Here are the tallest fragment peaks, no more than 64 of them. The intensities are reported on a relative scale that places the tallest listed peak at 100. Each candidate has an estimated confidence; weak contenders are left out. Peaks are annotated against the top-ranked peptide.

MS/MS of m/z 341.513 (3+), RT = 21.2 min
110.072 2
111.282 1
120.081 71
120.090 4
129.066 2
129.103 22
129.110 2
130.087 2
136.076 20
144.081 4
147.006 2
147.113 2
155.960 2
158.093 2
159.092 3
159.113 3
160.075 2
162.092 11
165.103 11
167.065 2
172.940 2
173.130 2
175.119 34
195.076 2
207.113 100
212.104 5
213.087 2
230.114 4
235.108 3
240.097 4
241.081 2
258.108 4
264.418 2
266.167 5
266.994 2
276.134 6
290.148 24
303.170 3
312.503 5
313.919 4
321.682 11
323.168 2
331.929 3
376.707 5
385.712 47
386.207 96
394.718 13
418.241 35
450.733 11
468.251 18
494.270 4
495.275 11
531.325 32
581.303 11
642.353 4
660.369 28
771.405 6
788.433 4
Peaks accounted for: 175.119 -> y1 +R | 290.148 -> y2 +D | 418.241 -> y3 +K | 531.325 -> y4 +L | 266.167 -> y4^2 | 660.369 -> y5 +E | 788.433 -> y6 +Q | 394.718 -> y6^2 | 468.251 -> y7^2 +F | 312.503 -> y7^3 | 235.108 -> b2 +SF | 158.093 -> y1-17 | 642.353 -> y5-18 | 321.682 -> y5-18^2 | 771.405 -> y6-17 | 385.712 -> y6-18^2 | 386.207 -> y6-17^2 | 207.113 -> a2 | 230.114 -> internal-QE-28 | 240.097 -> internal-QE-18 | 258.108 -> internal-QE | 276.134 -> internal-FQ | 120.081 -> immonium F
Rank 1: SFQELKDR 0.99
Molecular formula: C44H71N13O15; Cleavages seen: 7 of 7; Protein match: Noelin-2 (OLFM2, O95897); Protein positions: 118-125

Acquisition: Sample from Homo sapiens. Digestion of the proteins employed trypsin. Fragmentation method: HCD.